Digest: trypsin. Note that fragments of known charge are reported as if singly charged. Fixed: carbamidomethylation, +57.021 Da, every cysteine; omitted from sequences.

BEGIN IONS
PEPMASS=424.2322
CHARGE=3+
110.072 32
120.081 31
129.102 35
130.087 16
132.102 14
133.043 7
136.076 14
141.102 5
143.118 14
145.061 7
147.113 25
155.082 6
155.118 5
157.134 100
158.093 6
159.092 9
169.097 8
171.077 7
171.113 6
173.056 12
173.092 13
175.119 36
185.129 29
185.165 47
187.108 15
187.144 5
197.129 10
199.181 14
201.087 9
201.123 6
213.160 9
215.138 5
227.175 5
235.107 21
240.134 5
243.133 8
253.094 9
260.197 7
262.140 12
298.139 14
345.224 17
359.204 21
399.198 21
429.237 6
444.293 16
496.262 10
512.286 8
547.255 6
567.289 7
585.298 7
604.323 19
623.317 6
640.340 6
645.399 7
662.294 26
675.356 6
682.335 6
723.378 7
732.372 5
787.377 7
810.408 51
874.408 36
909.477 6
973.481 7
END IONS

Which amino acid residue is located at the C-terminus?
It is lysine (K).

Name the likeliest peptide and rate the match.
ALLVSM[+15.9949]QLHDK
Estimated confidence: 0.99

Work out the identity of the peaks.
157.134 a2; 810.408 y7-CH4SO; 874.408 y7; 129.102 y1-H2O; 110.072 Imm-H; 185.129 b2; 147.113 y1; 399.198 y3; 130.087 y1-NH3; 262.140 y2; 512.286 y4; 723.378 y6-CH4SO; 973.481 y8; 787.377 y6; 909.477 y8-CH4SO; 640.340 y5; 623.317 y5-NH3

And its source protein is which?
26S proteasome non-ATPase regulatory subunit 2 (LOC118269022, A0A2H1VIA1, Spodoptera frugiperda), residues 245 to 255; the same sequence is also encoded elsewhere (other genes: 1).

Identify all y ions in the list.
y1, y2, y3, y4, y5, y6, y7 and y8.

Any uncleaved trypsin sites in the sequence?
Zero.

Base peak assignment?
mz=157.134; ion=a2; description=the first 2 residues (AL), charge 1+, minus CO